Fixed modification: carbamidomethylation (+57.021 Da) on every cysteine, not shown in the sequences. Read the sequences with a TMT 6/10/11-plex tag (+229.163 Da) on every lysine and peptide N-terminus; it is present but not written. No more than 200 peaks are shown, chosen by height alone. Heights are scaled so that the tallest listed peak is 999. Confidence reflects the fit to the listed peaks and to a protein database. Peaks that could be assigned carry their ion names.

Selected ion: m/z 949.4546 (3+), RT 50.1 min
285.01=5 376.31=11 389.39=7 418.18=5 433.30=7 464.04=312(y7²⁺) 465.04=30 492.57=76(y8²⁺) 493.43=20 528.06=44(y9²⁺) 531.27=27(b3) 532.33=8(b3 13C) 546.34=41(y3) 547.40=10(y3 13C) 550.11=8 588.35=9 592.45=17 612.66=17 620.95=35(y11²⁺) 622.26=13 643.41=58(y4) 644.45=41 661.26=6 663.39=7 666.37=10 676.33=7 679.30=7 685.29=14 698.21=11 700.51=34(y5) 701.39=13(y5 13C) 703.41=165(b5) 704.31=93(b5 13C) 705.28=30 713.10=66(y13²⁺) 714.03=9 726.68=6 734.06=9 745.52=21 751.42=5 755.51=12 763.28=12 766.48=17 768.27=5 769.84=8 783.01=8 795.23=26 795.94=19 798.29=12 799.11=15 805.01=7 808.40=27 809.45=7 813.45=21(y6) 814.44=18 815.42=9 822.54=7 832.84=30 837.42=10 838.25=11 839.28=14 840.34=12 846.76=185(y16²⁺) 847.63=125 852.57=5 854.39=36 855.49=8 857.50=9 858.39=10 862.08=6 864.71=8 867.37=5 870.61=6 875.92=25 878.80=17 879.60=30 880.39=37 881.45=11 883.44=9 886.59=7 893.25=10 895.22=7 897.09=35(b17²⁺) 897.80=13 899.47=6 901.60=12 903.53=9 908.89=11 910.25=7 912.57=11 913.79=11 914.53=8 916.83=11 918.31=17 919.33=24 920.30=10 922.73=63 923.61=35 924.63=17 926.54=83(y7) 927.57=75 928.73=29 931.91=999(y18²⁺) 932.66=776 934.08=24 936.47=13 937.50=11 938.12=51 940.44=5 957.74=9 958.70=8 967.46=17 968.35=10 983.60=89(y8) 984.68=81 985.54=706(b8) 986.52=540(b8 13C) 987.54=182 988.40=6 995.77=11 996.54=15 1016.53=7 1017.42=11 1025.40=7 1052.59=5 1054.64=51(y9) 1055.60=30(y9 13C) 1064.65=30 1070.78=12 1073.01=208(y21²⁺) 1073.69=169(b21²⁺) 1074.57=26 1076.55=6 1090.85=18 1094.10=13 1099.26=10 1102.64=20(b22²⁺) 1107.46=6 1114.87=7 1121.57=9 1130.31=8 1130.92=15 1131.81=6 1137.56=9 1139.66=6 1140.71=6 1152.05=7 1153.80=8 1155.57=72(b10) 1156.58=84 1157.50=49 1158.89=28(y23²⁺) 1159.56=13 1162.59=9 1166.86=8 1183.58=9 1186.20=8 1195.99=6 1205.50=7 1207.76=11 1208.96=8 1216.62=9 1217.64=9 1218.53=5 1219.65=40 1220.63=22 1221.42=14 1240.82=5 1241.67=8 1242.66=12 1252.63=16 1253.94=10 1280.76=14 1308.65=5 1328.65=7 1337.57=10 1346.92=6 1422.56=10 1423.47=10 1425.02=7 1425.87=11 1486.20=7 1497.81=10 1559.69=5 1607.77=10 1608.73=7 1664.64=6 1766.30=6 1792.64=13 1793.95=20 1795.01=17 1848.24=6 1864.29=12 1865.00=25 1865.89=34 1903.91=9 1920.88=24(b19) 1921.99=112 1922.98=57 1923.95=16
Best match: GEDGDPGQP(+15.99)GPP(+15.99)GPSGEAGP(+15.99)P(+15.99)GPP(+15.99)GK
Probability: 0.70
Observed mass: 2845.342 Da

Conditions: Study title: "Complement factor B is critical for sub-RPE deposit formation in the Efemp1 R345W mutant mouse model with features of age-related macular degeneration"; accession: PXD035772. Taxonomy: Mus musculus. Protease for the digest: trypsin. The instrument in this experiment was Orbitrap Fusion Lumos; ions were fragmented by CID. Fragments were measured at unit resolution, so match them within 0.5 m/z.